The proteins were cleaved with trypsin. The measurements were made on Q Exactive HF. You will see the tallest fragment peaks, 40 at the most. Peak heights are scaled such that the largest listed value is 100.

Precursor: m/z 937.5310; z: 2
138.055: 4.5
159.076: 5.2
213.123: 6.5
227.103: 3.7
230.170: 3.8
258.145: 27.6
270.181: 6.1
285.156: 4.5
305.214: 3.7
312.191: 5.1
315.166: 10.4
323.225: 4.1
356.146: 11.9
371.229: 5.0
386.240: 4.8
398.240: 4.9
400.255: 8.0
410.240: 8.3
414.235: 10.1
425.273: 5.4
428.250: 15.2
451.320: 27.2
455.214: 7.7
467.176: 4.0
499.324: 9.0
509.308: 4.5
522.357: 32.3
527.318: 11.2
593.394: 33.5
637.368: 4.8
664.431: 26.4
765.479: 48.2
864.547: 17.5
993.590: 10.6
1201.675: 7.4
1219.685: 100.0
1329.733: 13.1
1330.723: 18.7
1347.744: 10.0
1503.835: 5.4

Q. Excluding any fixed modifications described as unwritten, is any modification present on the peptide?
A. Yes: a TMTpro tag on K16.

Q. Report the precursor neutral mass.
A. 1873.047 Da, found by subtracting 1.00728 from the m/z and multiplying the difference by 2.

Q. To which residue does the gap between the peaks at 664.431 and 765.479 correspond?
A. A difference of 101.048 is observed; it matches threonine (T), residue mass 101.048.

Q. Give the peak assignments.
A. [(159.076, "b2"), (227.103, "internal PE"), (258.145, "b3"), (270.181, "internal GVI"), (285.156, "internal GVQ"), (305.214, "tag ion"), (315.166, "internal TAAA"), (356.146, "internal PEE"), (371.229, "b4"), (398.240, "internal IGVQ"), (400.255, "a5"), (410.240, "b5-H2O"), (428.250, "b5"), (451.320, "y1"), (455.214, "internal PEEV"), (499.324, "a6"), (509.308, "b6-H2O"), (522.357, "y2"), (527.318, "b6"), (593.394, "y3"), (637.368, "b7-H2O"), (664.431, "y4"), (765.479, "y5"), (864.547, "y6"), (993.590, "y7"), (1201.675, "y9-H2O"), (1219.685, "y9"), (1329.733, "y10-H2O"), (1330.723, "y10-NH3"), (1347.744, "y10"), (1503.835, "y12")]

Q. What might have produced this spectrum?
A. TGVIGVQPEEVTAAAK(tmtpro) (near certain)

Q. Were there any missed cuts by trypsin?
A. There are none.